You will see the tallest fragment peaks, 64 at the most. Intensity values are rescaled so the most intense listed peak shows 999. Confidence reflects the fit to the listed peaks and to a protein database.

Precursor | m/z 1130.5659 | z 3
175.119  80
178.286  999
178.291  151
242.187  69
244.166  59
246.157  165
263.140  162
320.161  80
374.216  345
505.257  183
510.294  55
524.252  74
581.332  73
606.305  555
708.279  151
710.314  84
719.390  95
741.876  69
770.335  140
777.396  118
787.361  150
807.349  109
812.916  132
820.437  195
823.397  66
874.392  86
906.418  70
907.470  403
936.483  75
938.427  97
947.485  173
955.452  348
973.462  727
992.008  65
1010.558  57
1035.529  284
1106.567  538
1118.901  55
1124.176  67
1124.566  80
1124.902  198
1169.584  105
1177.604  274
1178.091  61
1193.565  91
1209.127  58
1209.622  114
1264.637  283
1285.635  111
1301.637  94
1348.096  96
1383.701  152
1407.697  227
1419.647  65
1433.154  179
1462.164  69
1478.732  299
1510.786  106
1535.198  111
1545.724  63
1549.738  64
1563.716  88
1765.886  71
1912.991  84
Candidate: QSSEQNLSVPVALEAASSIAE(+14.02)SAAQSTITMQAR - 0.90
Molecular formula: C140H237N41O54S | Precursor error: -0.6 ppm | Cleavages seen: 19 of 32 | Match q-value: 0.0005 | Protein match: PEP-dependent dihydroxyacetone kinase, ADP-binding subunit DhaL (dhaL, P76014) | Residues: 143-175 | Organism: Escherichia coli | Measured neutral mass: 3388.676 Da | Residues the ladder does not order: Q1-L7, P10-V11, A12-A16, S17-I19
Peak identities:
| m/z | ion |
|---|---|
| 175.119 | y1 |
| 246.157 | y2 |
| 374.216 | y3 |
| 505.257 | y4 |
| 510.294 | int PVALE |
| 581.332 | int PVALEA |
| 606.305 | y5 |
| 719.390 | y6 |
| 770.335 | b7-NH3 |
| 787.361 | b7 |
| 820.437 | y7 |
| 874.392 | b8 |
| 907.470 | y8 |
| 955.452 | b9-H2O |
| 973.462 | b9 |
| 1035.529 | y9 |
| 1106.567 | y10 |
| 1124.566 | precursor-H2O+++ |
| 1124.902 | precursor-NH3+++ |
| 1169.584 | b11 |
| 1177.604 | y11 |
| 1209.127 | y24++ |
| 1209.622 | y24++ iso1 |
| 1264.637 | y12 |
| 1407.697 | y13 |
| 1478.732 | y14 |
| 1765.886 | y17 |

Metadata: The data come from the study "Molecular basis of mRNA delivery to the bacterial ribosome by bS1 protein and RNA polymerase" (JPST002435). Sample species: Escherichia coli. Conditions of this sample: fraction: peptide SEC fraction 6. The digestion used trypsin. Fragmentation was carried out by HCD, with Orbitrap Fusion Lumos as the instrument.